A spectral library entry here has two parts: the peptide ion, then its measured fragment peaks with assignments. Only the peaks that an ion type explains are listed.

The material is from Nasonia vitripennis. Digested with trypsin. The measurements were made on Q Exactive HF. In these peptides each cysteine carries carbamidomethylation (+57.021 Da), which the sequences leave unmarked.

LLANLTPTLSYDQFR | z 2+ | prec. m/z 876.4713
136.08 7 imm(Y)
175.12 6 y1
183.11 3 int. LS-H2O
186.09 7 int. AN
199.18 14 a2
200.14 3 int. NL-CO
201.12 3 int. LS
215.14 4 int. LT
227.17 17 b2
228.13 6 int. NL
298.21 5 b3
299.17 13 int. LAN
384.26 3 a4
395.23 4 b4-NH3
400.22 3 int. ANLT
412.25 11 b4
450.24 10 y3
497.34 4 a5
508.31 3 b5-NH3
525.34 5 b5
563.78 4 y9++
608.38 4 b6-H2O
609.36 5 b6-NH3
626.39 4 b6
815.37 10 y6
928.45 4 y7
1029.51 5 y8
1108.54 4 y9-H2O
1109.53 4 y9-NH3
1126.55 100 y9
1227.60 34 y10
1340.68 9 y11
1454.72 6 y12
1525.76 6 y13
Certainty: firm, 99%